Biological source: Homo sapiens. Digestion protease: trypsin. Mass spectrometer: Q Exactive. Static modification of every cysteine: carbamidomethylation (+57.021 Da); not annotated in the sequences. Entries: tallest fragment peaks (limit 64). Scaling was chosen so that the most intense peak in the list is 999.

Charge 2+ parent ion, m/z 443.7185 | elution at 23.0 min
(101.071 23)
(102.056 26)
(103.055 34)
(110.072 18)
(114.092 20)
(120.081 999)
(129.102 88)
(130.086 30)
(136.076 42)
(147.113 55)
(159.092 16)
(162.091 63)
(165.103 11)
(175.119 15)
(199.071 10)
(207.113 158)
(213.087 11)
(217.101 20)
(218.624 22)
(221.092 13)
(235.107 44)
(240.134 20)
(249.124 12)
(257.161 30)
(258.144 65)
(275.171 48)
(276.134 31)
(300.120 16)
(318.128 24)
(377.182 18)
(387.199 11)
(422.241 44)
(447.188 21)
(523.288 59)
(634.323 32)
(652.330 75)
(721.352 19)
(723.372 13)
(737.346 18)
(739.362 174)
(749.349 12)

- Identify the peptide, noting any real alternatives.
  1. FSETFQK (confidence 99%)

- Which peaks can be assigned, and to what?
  101.071 is immonium Q, 102.056 is immonium E, 120.081 is immonium F, 129.102 is y1-H2O+, 130.086 is y1-NH3+, 147.113 is y1+, 207.113 is a2+, 235.107 is b2+, 249.124 is internal TF, 257.161 is y2-H2O+, 258.144 is y2-NH3+, 275.171 is y2+, 276.134 is internal FQ, 300.120 is internal SET-H2O, 318.128 is internal SET, 377.182 is internal TFQ, 422.241 is y3+, 447.188 is b4-H2O+, 523.288 is y4+, 634.323 is y5-H2O+, 652.330 is y5+, 721.352 is y6-H2O+, 739.362 is y6+

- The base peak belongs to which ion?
  The peak at m/z 120.081 belongs to immonium F, i.e. the immonium ion of phenylalanine.

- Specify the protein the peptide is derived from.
  Apolipoprotein C-I (APOC1, P02654), residues 68 to 74.